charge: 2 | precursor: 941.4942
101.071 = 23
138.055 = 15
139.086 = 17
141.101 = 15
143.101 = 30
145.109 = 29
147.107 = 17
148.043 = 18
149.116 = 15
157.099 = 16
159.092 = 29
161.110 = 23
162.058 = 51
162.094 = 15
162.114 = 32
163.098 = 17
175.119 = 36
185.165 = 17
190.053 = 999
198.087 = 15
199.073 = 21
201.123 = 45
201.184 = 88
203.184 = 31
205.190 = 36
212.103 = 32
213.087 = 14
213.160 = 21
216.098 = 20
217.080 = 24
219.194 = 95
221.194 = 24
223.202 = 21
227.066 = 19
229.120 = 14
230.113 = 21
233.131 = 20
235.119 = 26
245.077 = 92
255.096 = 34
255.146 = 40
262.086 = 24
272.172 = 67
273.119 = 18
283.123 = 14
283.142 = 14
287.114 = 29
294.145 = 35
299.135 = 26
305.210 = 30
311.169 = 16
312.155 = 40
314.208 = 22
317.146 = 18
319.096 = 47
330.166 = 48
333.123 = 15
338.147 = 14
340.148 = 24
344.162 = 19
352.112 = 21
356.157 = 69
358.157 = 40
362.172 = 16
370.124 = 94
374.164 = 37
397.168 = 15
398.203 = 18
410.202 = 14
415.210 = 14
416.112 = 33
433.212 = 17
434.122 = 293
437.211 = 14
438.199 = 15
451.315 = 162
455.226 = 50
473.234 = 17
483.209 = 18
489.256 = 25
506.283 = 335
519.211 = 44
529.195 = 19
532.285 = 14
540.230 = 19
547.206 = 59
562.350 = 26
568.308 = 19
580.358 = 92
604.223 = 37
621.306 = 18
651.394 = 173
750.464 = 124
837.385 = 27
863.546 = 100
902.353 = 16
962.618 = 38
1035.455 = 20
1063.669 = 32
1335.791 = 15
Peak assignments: 101.07: Q immonium | 162.06: a1 | 185.17: internal VI-CO | 190.05: b1 | 198.09: internal SQ-H2O | 201.12: internal TV | 212.10: internal QT-H2O | 213.16: internal VI | 216.10: internal SQ | 217.08: internal ED-CO | 227.07: internal ED-H2O | 229.12: internal DI | 230.11: internal QT | 245.08: internal ED | 255.10: b2-CH4SO | 273.12: internal GSQ | 299.14: internal SQT-H2O | 305.21: whole tag | 314.21: internal TVI | 317.15: internal SQT | 319.10: b2 | 370.12: b3-CH4SO | 374.16: internal GSQT | 416.11: b3-H2O | 434.12: b3 | 451.32: y1 | 483.21: b4-CH4SO | 519.21: a4 | 529.20: b4-H2O | 540.23: b5-CH4SO | 547.21: b4 | 562.35: y2-H2O | 580.36: y2 | 604.22: b5 | 651.39: y3 | 750.46: y4 | 863.55: y5 | 902.35: b8-H2O | 962.62: y6 | 1063.67: y7 | 1335.79: y10
Suggested sequence: (ac)-M(ox)EDIGSQTVIVAEK(itraq8) (confidence 99%)
Modifications: acetylation on the N-terminus, oxidation on M1 and an iTRAQ 8-plex tag on K14 | Explained intensity: 62% | Bond coverage: 12 of 13 | Source protein: Uncharacterized protein (PTTT1_LOCUS3804, A0A8J9SE19) | Observed mass: 1880.974 Da | Order not shown by the fragments: S6-Q7

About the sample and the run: The sample derives from Phaeodactylum tricornutum. Enzymatic digestion was performed using trypsin. Source instrument: LTQ Orbitrap Velos.